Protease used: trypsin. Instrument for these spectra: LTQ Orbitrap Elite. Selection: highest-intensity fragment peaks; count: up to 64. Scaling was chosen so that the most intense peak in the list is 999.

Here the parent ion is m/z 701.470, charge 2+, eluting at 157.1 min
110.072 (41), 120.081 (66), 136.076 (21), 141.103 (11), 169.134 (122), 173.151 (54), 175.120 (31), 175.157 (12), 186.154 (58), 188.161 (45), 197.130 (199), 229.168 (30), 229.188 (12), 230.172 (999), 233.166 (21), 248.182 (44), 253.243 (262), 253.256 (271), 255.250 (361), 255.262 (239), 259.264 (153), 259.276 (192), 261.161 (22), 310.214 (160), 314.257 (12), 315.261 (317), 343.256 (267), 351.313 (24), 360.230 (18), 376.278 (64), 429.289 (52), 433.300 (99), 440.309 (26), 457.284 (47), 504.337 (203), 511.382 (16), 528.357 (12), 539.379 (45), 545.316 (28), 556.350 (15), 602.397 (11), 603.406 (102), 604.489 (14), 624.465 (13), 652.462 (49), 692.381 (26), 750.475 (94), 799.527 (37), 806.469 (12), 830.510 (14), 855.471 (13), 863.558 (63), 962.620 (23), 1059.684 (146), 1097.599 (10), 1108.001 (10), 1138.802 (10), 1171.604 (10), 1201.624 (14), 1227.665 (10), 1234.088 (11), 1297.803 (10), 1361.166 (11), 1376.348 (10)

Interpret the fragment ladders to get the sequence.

Since the precursor at m/z 701.470 has charge 2+, its neutral mass is 1400.925 Da.

From a start of water plus a proton (19.018), the y ions read from the C-terminal end:
y1 376.278: +357.260 = K(+229.16)
y2 433.300: +57.022 = G
y3 504.337: +71.037 = A
y4 603.406: +99.069 = V
y5 750.475: +147.069 = F
y6 863.558: +113.083 = L/I
y7 962.620: +99.062 = V
y8 1059.684: +97.064 = P
The whole peptide (MH+) lies 342.25 above the last y ion, matching L/I with the terminal +229.16

b-ion series, N-terminus onward, starting at 1.007 (a proton):
b1 343.256: +342.249 = L/I with the terminal +229.16
b2 440.309: +97.053 = P
b3 539.379: +99.070 = V
b4 652.462: +113.083 = L/I
b5 799.527: +147.065 = F

Peptide match (tmt)-IPVLFVAGK(tmt); calc. mass 1400.916 Da. Telling L from I takes more than these masses.

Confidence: 99%
Matched peaks: imm F at 120.081 | whole tag at 230.172 | internal PVL at 310.214 | a1+ at 315.261 | b1+ at 343.256 | internal VLF at 360.230 | y1+ at 376.278 | y2+ at 433.300 | b2+ at 440.309 | internal PVLF at 457.284 | y3+ at 504.337 | a3+ at 511.382 | b3+ at 539.379 | internal PVLFV at 556.350 | y4+ at 603.406 | a4+ at 624.465 | b4+ at 652.462 | y5+ at 750.475 | b5+ at 799.527 | y6+ at 863.558 | y7+ at 962.620 | y8+ at 1059.684